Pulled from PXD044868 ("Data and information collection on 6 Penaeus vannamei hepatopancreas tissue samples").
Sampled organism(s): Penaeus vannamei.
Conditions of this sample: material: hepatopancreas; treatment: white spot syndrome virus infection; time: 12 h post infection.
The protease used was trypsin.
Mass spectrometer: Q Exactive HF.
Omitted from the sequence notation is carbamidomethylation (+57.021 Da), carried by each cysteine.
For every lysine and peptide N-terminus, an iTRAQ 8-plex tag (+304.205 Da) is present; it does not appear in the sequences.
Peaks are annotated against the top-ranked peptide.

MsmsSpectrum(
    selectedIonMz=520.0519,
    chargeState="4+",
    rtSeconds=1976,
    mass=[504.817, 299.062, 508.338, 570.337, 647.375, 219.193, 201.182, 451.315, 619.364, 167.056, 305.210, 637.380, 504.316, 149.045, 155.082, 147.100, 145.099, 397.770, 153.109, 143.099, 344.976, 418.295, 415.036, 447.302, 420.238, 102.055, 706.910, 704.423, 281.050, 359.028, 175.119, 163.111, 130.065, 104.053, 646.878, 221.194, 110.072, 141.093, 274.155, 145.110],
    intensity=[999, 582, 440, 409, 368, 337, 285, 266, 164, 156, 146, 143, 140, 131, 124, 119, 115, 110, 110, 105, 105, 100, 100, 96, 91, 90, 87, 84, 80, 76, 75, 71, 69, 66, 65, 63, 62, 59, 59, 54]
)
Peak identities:
504.817	b4++
508.338	y2
570.337	b5++
647.375	b7++
451.315	y1
619.364	y3-H2O
305.210	cleaved tag
637.380	y3
155.082	internal PG
397.770	b2++
447.302	b3++
102.055	E immonium
104.053	M immonium
Best candidate: GKVDMPGFEGK, 0.99
Chemical formula: C72[13C]21H153N22[15N]3O25S | Calculated monoisotopic mass: 2076.1806 Da | Precursor error: -1.0 ppm | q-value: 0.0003 | Protein match: Uncharacterized protein (C7M84_008331, A0A3R7QAY8) | Species: Penaeus vannamei | Neutral mass: 2076.178 Da